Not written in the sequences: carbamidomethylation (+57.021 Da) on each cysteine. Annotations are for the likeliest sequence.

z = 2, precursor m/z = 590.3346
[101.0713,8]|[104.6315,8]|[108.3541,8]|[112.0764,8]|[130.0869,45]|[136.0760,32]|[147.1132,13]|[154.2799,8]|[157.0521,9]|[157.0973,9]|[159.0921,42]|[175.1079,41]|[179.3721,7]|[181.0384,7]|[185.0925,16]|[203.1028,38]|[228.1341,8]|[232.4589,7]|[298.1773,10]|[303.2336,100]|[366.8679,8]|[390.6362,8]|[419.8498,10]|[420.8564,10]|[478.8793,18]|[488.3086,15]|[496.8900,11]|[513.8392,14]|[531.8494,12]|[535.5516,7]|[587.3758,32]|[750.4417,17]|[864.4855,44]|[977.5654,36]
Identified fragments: {"147.1132": "y1 +K", "488.3086": "y4 +ELV", "587.3758": "y5 +V", "750.4417": "y6 +Y", "864.4855": "y7 +N", "977.5654": "y8 +L", "203.1028": "b2 +TT", "130.0869": "y1-NH3", "185.0925": "b2-H2O", "298.1773": "b3-H2O", "175.1079": "a2", "228.1341": "LN internal", "136.0760": "imm. Y"}
Leading candidate: TTLNYVELVK (almost certain, 99%)
Monoisotopic mass: 1178.6547 Da | Share of listed intensity explained: 52% | Backbone bonds with an ion: 6 of 9 | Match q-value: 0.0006 | Protein's organism: Synechocystis sp. | Neutral mass: 1178.655 Da

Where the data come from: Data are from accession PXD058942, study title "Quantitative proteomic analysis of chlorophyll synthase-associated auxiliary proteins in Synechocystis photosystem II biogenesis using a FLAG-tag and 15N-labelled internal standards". The sample under study is from Synechocystis sp. PCC 6803. Conditions of this sample: strain: FLAG-ChlG/ΔchlG/ΔhliC; genotype: FLAG-tagged ChlG, chlG deletion, hliC knockout; material: thylakoid membranes; treatment: high light (300 µmol photons m-2 s-1); time: 2 h high light; medium: BG11; extract: anti-FLAG pulldown of FLAG-ChlG complexes. Digestion: trypsin. The experiment used Q Exactive HF as its mass spectrometer.